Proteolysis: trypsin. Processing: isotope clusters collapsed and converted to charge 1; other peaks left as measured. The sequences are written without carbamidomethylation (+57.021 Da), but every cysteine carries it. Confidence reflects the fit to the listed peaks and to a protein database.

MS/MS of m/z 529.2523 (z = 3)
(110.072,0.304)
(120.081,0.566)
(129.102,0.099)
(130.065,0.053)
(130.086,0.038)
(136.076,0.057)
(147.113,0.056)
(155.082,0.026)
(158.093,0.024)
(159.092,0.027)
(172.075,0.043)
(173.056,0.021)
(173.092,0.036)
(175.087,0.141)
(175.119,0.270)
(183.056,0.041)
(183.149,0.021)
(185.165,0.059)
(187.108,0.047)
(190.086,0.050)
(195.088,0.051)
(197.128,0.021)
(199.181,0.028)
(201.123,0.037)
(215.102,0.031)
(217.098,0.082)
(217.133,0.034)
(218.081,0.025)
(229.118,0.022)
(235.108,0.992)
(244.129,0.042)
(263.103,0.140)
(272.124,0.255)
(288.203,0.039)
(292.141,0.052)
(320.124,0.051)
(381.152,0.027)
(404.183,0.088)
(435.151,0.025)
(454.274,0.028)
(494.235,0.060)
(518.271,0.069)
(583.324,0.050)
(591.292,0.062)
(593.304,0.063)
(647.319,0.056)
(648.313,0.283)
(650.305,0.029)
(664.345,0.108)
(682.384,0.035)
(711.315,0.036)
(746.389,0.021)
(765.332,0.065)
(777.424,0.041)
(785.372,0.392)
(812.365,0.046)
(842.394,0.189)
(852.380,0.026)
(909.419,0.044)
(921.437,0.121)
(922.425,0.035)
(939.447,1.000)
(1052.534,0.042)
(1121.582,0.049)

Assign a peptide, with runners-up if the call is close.
DFGDVIPGHGGIMDR 0.99

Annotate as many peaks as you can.
H immonium: 110.072
F immonium: 120.081
internal PG: 155.082
y1-17: 158.093
internal GD: 173.056
y1: 175.119
internal DV-28: 187.108
internal GH: 195.088
internal DV: 215.102
a2: 235.108
b2: 263.103
internal GDV: 272.124
internal PGH: 292.141
b3: 320.124
b4: 435.151
y5: 591.292
y6: 648.313
y7: 785.372
y8: 842.394
y9-18: 921.437
y9-17: 922.425
y9: 939.447
y10: 1052.534

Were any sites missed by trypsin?
Missed cleavages: none.

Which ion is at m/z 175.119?
What appears at m/z 175.119 is y1, namely the last residue (R), charge 1+.